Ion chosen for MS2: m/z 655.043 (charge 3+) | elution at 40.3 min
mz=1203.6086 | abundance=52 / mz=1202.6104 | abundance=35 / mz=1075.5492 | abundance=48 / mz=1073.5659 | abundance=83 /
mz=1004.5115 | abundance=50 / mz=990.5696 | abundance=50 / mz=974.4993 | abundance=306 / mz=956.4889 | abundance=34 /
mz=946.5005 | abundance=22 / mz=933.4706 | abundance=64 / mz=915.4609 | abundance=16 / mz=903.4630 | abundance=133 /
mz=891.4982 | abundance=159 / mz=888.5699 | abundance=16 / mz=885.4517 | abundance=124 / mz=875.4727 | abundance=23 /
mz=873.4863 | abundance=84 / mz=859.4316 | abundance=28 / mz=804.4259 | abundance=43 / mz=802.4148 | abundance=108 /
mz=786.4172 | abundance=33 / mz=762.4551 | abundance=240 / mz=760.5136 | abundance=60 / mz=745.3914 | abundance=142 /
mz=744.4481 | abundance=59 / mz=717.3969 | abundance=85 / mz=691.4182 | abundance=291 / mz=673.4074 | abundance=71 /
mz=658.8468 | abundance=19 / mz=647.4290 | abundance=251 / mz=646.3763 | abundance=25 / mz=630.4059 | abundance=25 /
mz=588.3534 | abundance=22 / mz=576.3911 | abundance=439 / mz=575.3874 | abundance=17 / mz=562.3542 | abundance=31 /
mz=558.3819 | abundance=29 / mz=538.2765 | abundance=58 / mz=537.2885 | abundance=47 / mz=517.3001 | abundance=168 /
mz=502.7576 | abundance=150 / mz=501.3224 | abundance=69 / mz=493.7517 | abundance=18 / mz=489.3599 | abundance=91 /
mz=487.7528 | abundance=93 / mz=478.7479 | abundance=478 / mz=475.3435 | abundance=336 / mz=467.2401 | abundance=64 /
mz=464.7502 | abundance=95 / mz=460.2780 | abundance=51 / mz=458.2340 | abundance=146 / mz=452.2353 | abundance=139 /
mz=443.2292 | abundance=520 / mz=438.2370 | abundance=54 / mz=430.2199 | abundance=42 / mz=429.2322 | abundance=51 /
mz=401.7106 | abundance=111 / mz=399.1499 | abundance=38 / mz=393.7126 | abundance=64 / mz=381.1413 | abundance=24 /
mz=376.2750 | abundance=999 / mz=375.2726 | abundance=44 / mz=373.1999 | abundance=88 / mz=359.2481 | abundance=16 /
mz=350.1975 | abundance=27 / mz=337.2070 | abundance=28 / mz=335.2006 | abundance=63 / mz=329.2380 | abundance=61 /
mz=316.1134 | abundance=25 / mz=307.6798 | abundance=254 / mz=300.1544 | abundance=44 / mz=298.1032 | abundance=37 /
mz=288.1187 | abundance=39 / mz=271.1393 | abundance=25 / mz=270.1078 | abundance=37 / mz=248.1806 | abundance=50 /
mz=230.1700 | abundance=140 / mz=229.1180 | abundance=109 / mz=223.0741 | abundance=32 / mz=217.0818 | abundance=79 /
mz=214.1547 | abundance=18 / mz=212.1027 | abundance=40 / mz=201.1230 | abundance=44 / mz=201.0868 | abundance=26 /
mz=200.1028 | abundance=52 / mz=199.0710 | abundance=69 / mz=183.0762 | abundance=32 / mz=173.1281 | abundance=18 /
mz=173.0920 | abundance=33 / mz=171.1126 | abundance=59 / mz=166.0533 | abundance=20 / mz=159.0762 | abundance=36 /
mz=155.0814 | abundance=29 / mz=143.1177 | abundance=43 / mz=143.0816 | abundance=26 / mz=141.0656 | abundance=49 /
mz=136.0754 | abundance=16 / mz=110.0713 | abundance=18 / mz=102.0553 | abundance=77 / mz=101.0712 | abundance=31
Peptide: [+229.1629]-SAISESEAAQIASLK[+229.1629]
Probability correct: 0.99
Other possibilities: -
Monoisotopic mass: 1962.1039 Da | Backbone bonds with an ion: 12 of 14 | Protein: N-acetyltransferase domain-containing protein (DQK91_16135, A0A6P1ZDE3) | Protein's organism: Oceanidesulfovibrio marinus | Observed mass: 1962.107 Da
Assigned peaks:
m/z 101.0712: immonium Q
m/z 102.0553: immonium E
m/z 230.1700: tag ion
m/z 270.1078: SEA-H2O internal
m/z 271.1393: AAQ internal
m/z 288.1187: SEA internal
m/z 359.2481: y1-NH3
m/z 376.2750: y1
m/z 489.3599: y2
m/z 501.3224: b3
m/z 558.3819: y3-H2O
m/z 576.3911: y3
m/z 588.3534: b4
m/z 630.4059: y4-NH3
m/z 647.4290: y4
m/z 717.3969: b5
m/z 760.5136: y5
m/z 786.4172: b6-H2O
m/z 804.4259: b6
m/z 888.5699: y6
m/z 915.4609: b7-H2O
m/z 933.4706: b7
m/z 1004.5115: b8
m/z 1075.5492: b9
m/z 1203.6086: b10

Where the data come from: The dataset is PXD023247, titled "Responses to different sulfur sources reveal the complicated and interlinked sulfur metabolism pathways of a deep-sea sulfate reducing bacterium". The sample originates from Oceanidesulfovibrio marinus. The sample: run type: fraction series; strain: CS1; material: cells. Digestion of the proteins employed trypsin. Mass spectrometer: Q Exactive Plus. Fragmentation method: HCD.